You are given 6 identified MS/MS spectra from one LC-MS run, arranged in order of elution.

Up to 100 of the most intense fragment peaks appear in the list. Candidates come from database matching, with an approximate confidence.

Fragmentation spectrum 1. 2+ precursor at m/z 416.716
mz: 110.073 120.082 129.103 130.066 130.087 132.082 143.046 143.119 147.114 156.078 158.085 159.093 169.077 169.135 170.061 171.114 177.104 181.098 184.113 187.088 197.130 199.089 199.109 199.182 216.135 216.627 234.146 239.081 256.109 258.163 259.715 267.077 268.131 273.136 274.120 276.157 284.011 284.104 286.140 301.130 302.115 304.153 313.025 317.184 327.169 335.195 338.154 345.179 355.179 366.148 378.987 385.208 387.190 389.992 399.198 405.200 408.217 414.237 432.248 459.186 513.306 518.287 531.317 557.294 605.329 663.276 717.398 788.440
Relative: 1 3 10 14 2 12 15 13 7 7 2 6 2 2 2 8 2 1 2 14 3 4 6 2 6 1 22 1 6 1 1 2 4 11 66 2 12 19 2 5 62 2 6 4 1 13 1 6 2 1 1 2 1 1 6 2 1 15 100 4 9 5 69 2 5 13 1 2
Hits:
- N(+0.98)WVPTSK: 99%
Order not fixed by the main ion series: none
Peak annotations: 129.103 y1-H2O; 130.087 y1-NH3; 147.114 y1; 159.093 immonium W; 169.135 internal VP-CO; 171.114 internal PT-CO; 181.098 internal PT-H2O; 197.130 internal VP; 199.109 internal PT; 216.135 y2-H2O; 216.627 y4^2; 234.146 y2; 268.131 internal PTS-H2O; 274.120 a2; 284.104 b2-H2O; 286.140 internal PTS; 302.115 b2; 317.184 y3-H2O; 335.195 y3; 385.208 internal VPTS; 414.237 y4-H2O; 432.248 y4; 513.306 y5-H2O; 531.317 y5; 717.398 y6

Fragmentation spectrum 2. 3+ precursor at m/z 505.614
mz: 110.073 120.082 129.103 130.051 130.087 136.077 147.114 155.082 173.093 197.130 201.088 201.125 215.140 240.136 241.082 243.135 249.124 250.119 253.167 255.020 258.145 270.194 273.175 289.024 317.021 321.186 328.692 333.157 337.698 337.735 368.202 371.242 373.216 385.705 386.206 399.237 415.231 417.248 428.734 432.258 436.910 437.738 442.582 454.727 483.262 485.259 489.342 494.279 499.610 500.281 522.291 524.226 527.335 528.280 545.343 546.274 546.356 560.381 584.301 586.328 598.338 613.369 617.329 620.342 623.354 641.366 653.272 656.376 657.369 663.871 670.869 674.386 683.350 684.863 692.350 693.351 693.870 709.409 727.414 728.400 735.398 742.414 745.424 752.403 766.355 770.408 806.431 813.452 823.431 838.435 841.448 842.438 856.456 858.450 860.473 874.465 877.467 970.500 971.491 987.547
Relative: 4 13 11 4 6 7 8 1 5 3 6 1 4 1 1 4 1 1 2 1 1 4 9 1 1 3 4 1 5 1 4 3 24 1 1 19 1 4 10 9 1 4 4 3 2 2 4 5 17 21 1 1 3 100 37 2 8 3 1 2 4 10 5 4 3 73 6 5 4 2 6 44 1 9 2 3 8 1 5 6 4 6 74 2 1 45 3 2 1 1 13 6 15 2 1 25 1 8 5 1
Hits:
- RIEELEAELREK: 99%
Order not fixed by the main ion series: R1-I2
Peak annotations: 129.103 y1-H2O; 130.087 y1-NH3; 147.114 y1; 173.093 internal EA-CO; 201.088 internal EA; 215.140 internal IE-CO; 243.135 internal IE; 253.167 b2-NH3; 258.145 y2-H2O; 270.194 b2; 273.175 y4^2; 321.186 b5^2; 328.692 y5-H2O^2; 337.698 y5^2; 371.242 a3; 373.216 y6^2; 385.705 b6^2; 399.237 b3; 415.231 y3-NH3; 428.734 y7-H2O^2; 432.258 y3; 437.738 y7^2; 494.279 y8^2; 499.610 p-H2O^3; 527.335 y4-H2O; 528.280 b4; 545.343 y4; 613.369 a5; 620.342 b10^2; 623.354 b5-H2O; 641.366 b5; 656.376 y5-H2O; 674.386 y5; 684.863 b11^2; 727.414 y6-H2O; 728.400 y6-NH3; 742.414 a6; 745.424 y6; 752.403 b6-H2O; 770.408 b6; 813.452 a7; 823.431 b7-H2O; 841.448 b7; 856.456 y7-H2O; 874.465 y7; 987.547 y8

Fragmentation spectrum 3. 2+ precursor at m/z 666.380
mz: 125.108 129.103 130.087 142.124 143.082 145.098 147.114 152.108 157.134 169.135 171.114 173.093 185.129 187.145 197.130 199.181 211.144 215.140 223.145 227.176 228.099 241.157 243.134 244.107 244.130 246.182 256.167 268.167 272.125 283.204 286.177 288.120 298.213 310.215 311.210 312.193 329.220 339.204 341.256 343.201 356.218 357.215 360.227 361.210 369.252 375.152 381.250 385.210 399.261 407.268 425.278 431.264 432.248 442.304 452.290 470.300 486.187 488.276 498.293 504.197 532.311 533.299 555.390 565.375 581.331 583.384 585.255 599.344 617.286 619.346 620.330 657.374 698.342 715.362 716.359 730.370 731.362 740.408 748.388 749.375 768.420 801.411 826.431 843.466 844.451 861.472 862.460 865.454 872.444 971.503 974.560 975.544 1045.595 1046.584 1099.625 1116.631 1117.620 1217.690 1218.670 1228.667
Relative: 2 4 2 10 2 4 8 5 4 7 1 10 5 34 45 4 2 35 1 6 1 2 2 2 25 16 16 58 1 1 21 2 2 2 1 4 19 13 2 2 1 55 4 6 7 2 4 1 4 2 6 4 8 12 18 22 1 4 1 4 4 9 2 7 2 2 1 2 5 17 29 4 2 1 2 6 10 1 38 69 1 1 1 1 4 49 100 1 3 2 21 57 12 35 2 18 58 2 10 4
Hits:
- LTAALLESTAN(+0.98)VK: 99%
Order not fixed by the main ion series: none
Peak annotations: 129.103 y1-H2O; 130.087 y1-NH3; 143.082 internal AA; 145.098 internal TA-CO; 147.114 y1; 157.134 internal AL-CO; 173.093 internal TA; 185.129 internal AL; 187.145 a2; 197.130 b2-H2O; 199.181 internal LL-CO; 215.140 b2; 227.176 internal LL; 243.134 internal LE; 244.130 internal TAA; 246.182 y2; 256.167 internal AAL; 268.167 b3-H2O; 286.177 b3; 288.120 internal TAN(+0.98); 298.213 internal ALL; 329.220 a4; 339.204 b4-H2O; 343.201 y3-H2O; 356.218 internal LLE; 357.215 b4; 361.210 y3; 369.252 internal AALL; 375.152 internal STAN(+0.98); 432.248 y4; 442.304 a5; 452.290 b5-H2O; 470.300 b5; 488.276 y9^2; 533.299 y5; 555.390 a6; 565.375 b6-H2O; 583.384 b6; 620.330 y6; 657.374 p-H2O^2; 731.362 y7-H2O; 749.375 y7; 844.451 y8-H2O; 862.460 y8; 975.544 y9; 1046.584 y10; 1117.620 y11; 1218.670 y12

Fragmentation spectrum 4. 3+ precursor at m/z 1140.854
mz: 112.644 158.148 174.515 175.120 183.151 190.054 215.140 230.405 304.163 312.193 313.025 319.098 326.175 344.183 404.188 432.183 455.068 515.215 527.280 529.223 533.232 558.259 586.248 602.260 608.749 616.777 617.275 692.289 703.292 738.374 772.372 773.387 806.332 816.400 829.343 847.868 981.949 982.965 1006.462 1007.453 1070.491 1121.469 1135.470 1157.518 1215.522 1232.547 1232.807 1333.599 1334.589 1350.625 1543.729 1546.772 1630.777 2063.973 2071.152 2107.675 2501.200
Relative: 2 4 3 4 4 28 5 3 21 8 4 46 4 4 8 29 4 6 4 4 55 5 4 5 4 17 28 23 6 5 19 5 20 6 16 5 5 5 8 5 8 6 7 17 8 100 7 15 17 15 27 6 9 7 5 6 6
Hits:
- (+42.01)-M(+15.99)ELTSTPSQESAGGDLQSPLTPESINGTDDER: 90%
Order not fixed by the main ion series: S5-T6, P7-Q17, P19-L20, P22-I25, G27-D30
Peak annotations: 175.120 y1; 190.054 b1; 215.140 internal LT; 304.163 y2; 312.193 internal PLT; 319.098 b2; 326.175 internal ELT-H2O; 344.183 internal ELT; 404.188 a3; 432.183 b3; 533.232 b4; 616.777 y11^2; 692.289 y6; 772.372 y14^2; 806.332 y7; 1215.522 y11-NH3; 1232.547 y11; 1333.599 y12; 1350.625 y26^2; 1543.729 y14; 1630.777 y15

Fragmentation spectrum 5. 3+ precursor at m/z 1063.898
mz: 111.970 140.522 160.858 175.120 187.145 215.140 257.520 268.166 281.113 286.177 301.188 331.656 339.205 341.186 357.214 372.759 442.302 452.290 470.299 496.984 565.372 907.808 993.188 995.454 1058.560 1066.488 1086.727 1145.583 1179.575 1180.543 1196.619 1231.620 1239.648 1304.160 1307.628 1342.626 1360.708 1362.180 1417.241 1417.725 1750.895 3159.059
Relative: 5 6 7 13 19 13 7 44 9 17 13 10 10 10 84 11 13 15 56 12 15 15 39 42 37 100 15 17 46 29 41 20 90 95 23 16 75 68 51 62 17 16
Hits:
- LTAALLESTANVKQWKQQLAAYQEEAER: 90%
Order not fixed by the main ion series: L1-T2, S8-T9, A10-Q17, A21-E27
Peak annotations: 175.120 y1; 187.145 a2; 215.140 b2; 268.166 b3-H2O; 286.177 b3; 339.205 b4-H2O; 357.214 b4; 452.290 b5-H2O; 470.299 b5; 565.372 b6-H2O; 995.454 y8; 1066.488 y9; 1145.583 y19^2; 1179.575 y10; 1239.648 y21^2; 1304.160 y22^2; 1307.628 y11; 1360.708 y23^2; 1417.241 y24^2

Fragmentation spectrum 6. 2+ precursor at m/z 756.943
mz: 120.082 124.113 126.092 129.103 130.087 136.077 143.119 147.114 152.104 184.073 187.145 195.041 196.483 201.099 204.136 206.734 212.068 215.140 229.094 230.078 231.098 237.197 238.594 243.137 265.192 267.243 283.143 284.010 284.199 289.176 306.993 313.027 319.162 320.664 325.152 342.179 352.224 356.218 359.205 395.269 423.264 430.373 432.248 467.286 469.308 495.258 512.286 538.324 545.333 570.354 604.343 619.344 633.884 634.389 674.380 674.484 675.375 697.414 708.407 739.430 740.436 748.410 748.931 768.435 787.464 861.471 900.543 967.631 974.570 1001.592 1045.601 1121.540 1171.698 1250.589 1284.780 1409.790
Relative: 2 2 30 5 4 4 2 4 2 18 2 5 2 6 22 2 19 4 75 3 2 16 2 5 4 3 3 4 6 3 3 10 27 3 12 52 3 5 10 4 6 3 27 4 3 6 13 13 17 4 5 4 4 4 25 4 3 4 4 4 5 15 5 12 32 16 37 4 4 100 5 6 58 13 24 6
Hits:
- NNLK(+42.01)TLLEILDGK: 99%
Order not fixed by the main ion series: none
Peak annotations: 126.092 immonium K(ac)-NH3; 129.103 y1-H2O; 130.087 y1-NH3; 143.119 immonium K(ac); 147.114 y1; 187.145 internal TL-CO; 201.099 a2; 204.136 y2; 212.068 b2-NH3; 215.140 internal TL; 229.094 b2; 243.137 internal LE; 284.199 internal LK(+42.01); 319.162 y3; 325.152 b3-NH3; 342.179 b3; 356.218 internal LLE; 432.248 y4; 469.308 internal LLEI; 495.258 b4-NH3; 512.286 b4; 545.333 y5; 633.884 y11-H2O^2; 634.389 y11-NH3^2; 674.380 y6; 675.375 b12-NH3^2; 708.407 b6-H2O; 787.464 y7; 900.543 y8; 1001.592 y9; 1171.698 y10; 1284.780 y11

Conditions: Origin (species): Homo sapiens. Protease used: trypsin. Fragmented using HCD.